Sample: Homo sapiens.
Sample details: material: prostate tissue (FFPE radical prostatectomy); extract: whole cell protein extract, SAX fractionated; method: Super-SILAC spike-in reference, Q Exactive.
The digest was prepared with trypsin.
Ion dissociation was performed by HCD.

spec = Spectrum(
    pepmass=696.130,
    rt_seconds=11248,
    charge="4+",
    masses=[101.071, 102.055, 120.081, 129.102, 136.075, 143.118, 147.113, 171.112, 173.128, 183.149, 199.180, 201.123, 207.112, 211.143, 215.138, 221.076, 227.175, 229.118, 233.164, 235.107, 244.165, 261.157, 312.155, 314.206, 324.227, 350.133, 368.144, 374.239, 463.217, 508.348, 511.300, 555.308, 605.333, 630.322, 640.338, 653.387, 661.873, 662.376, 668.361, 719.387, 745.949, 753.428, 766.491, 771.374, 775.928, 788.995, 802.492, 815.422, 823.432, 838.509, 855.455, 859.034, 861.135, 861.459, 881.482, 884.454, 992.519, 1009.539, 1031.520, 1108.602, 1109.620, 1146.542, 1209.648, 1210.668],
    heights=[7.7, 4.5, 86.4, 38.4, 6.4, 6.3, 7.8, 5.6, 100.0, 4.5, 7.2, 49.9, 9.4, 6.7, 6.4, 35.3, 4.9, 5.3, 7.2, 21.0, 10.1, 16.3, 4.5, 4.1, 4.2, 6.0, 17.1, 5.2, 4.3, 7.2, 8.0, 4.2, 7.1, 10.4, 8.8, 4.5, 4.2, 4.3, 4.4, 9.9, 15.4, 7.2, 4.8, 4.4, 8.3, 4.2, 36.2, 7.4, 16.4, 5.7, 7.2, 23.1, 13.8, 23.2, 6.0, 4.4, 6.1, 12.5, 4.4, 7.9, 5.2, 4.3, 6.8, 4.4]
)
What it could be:
- SLIGVRNENTFLDLTVQQIEHLNK (0.99)
Mods: none; Chemical formula: C122H201N35O39; Share of listed intensity explained: 60%; Cleavages seen: 15 of 23; Protein match: UTP--glucose-1-phosphate uridylyltransferase (UGP2, Q16851); Neutral mass: 2780.491 Da; Order taken from the database: S1-L2, G4-F11
Marked peaks: 147.113: y1, 261.157: y2, 374.239: y3, 511.300: y4, 640.338: y5, 753.428: y6, 881.482: y7, 1009.539: y8, 1108.602: y9, 1209.648: y10, 605.333: y10++, 661.873: y11++, 719.387: y12++, 775.928: y13++, 823.432: y21+++, 861.135: y22+++, 201.123: b2, 314.206: b3, 129.102: y1-H2O, 992.519: y8-NH3, 173.128: a2, 143.118: internal IG-CO, 171.112: internal IG, 199.180: internal LI-CO, 215.138: internal LT, 227.175: internal LI, 229.118: internal LD, 101.071: imm Q, 102.055: imm E, 120.081: imm F, 662.376: y11++ M+1